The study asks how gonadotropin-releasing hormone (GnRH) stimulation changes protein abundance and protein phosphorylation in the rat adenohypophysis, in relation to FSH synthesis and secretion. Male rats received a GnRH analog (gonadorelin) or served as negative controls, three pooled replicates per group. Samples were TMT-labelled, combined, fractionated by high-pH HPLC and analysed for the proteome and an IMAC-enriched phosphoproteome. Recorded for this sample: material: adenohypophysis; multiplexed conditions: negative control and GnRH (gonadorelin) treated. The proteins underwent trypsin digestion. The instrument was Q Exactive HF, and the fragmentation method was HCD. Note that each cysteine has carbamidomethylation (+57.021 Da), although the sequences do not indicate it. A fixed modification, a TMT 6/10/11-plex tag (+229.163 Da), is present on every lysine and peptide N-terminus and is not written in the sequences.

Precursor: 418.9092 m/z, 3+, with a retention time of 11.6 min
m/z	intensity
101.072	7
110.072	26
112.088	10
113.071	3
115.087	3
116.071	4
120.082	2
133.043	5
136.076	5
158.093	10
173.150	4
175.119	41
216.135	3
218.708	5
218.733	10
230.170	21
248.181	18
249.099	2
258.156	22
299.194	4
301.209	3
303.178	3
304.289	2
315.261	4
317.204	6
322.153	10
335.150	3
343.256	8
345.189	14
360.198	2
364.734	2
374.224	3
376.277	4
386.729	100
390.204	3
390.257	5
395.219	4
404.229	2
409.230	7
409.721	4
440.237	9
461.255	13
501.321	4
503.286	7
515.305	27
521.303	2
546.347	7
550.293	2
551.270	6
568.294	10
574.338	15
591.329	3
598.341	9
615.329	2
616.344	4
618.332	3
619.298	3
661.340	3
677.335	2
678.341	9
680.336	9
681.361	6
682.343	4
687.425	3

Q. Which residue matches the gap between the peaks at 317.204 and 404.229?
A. Delta = 87.025; match: serine (S) (residue mass 87.032).

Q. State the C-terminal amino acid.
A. Arginine, symbol R.

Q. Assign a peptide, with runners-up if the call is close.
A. SSGLIQHQR
Certainty: near certain
Also possible: nothing close

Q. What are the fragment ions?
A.
175.12  y1
110.07  immonium H
230.17  tag ion
574.34  b4
461.26  b3
112.09  immonium R-NH3
158.09  y1-NH3
568.29  y4
440.24  y3
101.07  immonium Q
546.35  a4
317.20  b1
551.27  y4-NH3
303.18  y2
687.43  b5
404.23  b2

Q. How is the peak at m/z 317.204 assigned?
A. That peak, m/z 317.204, is b1: the first residue (S), charge 1+.

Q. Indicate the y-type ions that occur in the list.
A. y1, y2, y3 and y4.

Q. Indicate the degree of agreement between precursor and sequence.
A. We calculate m/z 418.9087, so the error is +1.2 ppm.

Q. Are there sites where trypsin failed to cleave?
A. None were missed.